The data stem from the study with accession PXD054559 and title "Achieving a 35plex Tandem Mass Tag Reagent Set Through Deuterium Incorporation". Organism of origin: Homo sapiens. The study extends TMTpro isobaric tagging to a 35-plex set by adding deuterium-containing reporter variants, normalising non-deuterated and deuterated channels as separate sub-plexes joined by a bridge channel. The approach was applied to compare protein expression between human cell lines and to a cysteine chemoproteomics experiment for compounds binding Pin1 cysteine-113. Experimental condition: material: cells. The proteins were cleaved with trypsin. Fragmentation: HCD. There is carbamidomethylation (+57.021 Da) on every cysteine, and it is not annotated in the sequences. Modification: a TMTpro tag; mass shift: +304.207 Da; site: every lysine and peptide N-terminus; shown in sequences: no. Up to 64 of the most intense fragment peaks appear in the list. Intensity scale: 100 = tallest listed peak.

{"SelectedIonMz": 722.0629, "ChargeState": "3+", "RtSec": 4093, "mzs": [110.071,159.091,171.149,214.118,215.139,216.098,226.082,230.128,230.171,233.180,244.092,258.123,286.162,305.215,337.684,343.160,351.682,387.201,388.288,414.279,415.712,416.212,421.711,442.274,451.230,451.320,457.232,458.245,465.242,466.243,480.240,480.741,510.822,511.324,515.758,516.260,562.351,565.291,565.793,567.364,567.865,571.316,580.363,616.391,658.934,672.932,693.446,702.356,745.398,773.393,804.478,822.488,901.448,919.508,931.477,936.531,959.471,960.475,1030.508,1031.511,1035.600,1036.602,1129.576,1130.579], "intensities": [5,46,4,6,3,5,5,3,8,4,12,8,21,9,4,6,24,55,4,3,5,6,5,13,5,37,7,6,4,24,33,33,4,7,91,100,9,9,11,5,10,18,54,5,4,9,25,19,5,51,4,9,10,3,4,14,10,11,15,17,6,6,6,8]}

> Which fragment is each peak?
[(451.320, "y1+"), (580.363, "y2+"), (693.446, "y3+"), (822.488, "y4+"), (936.531, "y5+"), (1035.600, "y6+"), (442.274, "b1+"), (571.316, "b2+"), (286.162, "b2++"), (702.356, "b3+"), (351.682, "b3++"), (773.393, "b4+"), (387.201, "b4++"), (959.471, "b5+"), (480.240, "b5++"), (1030.508, "b6+"), (515.758, "b6++"), (1129.576, "b7+"), (565.291, "b7++"), (562.351, "y2-H2O+"), (804.478, "y4-H2O+"), (919.508, "y5-NH3+"), (414.279, "a1+"), (745.398, "a4+"), (931.477, "a5+"), (214.118, "int(VN)"), (216.098, "int(NE-CO)"), (226.082, "int(NE-H2O)"), (230.128, "int(AW-CO)"), (244.092, "int(NE)"), (258.123, "int(AW)"), (343.160, "int(VNE)"), (110.071, "immonium H"), (159.091, "immonium W"), (305.215, "cleaved tag"), (480.741, "b5++ iso1"), (516.260, "b6++ iso1"), (565.793, "b7++ iso1"), (960.475, "b5+ iso1"), (1031.511, "b6+ iso1"), (1036.602, "y6+ iso1"), (1130.579, "b7+ iso1")]

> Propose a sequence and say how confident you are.
HEMAWAVVNEIEK
Match confidence: confident
Not ruled out: nothing close

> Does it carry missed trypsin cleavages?
No, none.